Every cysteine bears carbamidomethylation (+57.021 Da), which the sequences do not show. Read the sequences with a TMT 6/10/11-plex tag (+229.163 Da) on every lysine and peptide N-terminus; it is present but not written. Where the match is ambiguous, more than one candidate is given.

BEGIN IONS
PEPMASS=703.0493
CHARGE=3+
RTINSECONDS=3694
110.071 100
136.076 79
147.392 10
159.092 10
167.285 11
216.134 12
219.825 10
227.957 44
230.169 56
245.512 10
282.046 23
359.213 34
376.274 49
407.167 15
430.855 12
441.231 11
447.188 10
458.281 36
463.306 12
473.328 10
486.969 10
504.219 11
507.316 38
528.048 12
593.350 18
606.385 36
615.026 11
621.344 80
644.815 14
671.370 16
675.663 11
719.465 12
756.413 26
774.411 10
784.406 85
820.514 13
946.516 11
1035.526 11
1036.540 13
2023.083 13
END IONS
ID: EVYYPPGHDTIVMK
Reliability: confident, 99%
Modifications: only the fixed ones
Mass error: +1.7 ppm
Explained intensity: 70%
Bonds covered: 10 of 13
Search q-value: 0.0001
Measured neutral mass: 2106.126 Da
Fragment assignments: 376.27: y1, 507.32: y2, 606.39: y3, 719.47: y4, 820.51: y5, 359.21: b1, 458.28: b2, 621.34: b3, 784.41: b4, 1035.53: b7, 593.35: a3, 756.41: a4, 407.17: internal-PGHD, 504.22: internal-PPGHD, 110.07: imm H, 136.08: imm Y, 230.17: intact tag

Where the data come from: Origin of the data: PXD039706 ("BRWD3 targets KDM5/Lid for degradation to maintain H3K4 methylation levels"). The sample analysed here came from Drosophila melanogaster. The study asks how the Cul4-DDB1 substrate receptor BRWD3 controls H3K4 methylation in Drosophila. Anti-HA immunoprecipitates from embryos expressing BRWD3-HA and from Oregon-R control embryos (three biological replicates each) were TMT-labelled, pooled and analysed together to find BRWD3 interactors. Enzyme used for proteolysis: trypsin. Recorded with HCD fragmentation (instrument: Orbitrap Fusion).